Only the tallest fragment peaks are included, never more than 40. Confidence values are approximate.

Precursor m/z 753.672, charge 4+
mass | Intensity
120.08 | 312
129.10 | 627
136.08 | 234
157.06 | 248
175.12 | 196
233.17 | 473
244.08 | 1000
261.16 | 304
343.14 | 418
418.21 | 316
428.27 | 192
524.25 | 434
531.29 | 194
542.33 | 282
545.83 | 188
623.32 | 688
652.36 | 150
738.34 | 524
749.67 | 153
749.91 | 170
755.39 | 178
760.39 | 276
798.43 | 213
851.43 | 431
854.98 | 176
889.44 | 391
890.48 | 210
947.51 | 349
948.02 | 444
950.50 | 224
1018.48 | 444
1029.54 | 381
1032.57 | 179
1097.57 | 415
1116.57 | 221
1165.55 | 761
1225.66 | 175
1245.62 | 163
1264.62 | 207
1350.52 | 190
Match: KWIKQYTGINAINQKKFVIDVGYER 99%
Modifications: none
Explained intensity: 41%
Residues the ladder does not order: K1-I3, K4-T7, G8-I9, N10-A11, N13-K15, G22-E24
Ion assignments: 120.08 -> immonium F, 136.08 -> immonium Y, 175.12 -> y1, 428.27 -> b3, 524.25 -> y4, 623.32 -> y5, 652.36 -> b11++, 738.34 -> y6, 798.43 -> y13++, 851.43 -> y7, 854.98 -> y14++, 947.51 -> y16++, 948.02 -> y16++ isotope, 950.50 -> y8, 1032.57 -> y18++, 1097.57 -> y9, 1225.66 -> y10

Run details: The analysed material came from Homo sapiens. Fragmentation was done with HCD.